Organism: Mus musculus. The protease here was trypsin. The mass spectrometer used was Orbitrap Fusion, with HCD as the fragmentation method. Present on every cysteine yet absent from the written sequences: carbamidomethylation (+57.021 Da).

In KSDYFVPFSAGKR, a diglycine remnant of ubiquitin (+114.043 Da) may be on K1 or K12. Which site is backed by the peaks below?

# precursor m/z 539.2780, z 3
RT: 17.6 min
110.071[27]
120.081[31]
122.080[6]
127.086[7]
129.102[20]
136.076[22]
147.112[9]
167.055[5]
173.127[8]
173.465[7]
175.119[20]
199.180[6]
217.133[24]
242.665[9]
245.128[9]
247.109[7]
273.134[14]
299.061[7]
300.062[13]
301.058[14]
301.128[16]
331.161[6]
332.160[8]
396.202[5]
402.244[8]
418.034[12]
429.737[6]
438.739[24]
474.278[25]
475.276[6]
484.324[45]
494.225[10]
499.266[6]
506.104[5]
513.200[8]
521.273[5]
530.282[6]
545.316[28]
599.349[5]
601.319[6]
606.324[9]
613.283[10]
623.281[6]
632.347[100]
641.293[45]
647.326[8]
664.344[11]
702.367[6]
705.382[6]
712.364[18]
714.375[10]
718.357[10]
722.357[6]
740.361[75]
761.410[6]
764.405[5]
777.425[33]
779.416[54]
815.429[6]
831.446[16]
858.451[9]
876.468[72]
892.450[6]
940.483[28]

Modified at K12: KSDYFVPFSAGK(+114.04)R. y5+ at 632.347, b6+ at 740.361 and y7+ at 876.468 can be matched with the modification on K12, but not with it on K1.

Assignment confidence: 99%
Peak identities: 632.347 = y5+, 740.361 = b6+, 876.468 = y7+, 779.416 = y6+, 641.293 = b5+, 120.081 = Imm-F, 545.316 = y4+, 474.278 = y3+, 217.133 = int. PF-CO, 438.739 = y7++, 136.076 = Imm-Y, 175.119 = y1+, 712.364 = a6+, 494.225 = b4+, 858.451 = y7-H2O+, 245.128 = int. PF, 513.200 = int. SDYF, 332.160 = int. PFS, 623.281 = b5-H2O+, 722.357 = b6-H2O+, 331.161 = b3+, 429.737 = y7-H2O++, 761.410 = y6-H2O+
Probably mixed in: HYLFDVQR (2+, m/z 539.28): 301.128 = b2+, 402.244 = y3+, 664.344 = y5+, 777.425 = y6+, 940.483 = y7+